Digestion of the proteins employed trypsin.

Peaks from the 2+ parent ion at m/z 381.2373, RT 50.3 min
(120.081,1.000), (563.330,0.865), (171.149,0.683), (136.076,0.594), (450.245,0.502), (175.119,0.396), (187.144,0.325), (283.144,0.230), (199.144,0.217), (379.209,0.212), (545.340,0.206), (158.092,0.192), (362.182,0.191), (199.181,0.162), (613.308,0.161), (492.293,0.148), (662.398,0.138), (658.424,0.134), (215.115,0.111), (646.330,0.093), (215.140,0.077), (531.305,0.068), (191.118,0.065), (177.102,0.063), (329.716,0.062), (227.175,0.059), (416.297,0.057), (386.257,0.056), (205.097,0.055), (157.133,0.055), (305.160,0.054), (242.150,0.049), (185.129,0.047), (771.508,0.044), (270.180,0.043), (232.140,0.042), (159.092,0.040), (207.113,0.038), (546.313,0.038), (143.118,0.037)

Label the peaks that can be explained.
175.119 [y1]; 379.209 [y3]; 492.293 [y4]; 563.330 [y5]; 662.398 [y6]; 199.144 [b2]; 270.180 [b3]; 158.092 [y1-NH3]; 305.160 [y2-NH3]; 362.182 [y3-NH3]; 171.149 [a2]; 157.133 [int(AL-CO)]; 177.102 [int(GF-CO)]; 185.129 [int(AL)]; 205.097 [int(GF)]; 242.150 [int(ALG)]; 120.081 [F immonium]

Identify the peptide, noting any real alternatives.
VVALGFR (confidence 0.99)

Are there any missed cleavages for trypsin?
Zero missed sites.

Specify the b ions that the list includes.
b2 and b3.

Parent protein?
Uncharacterized protein (PTSG_09756, F2UNY7, Salpingoeca rosetta), residues 266 to 272.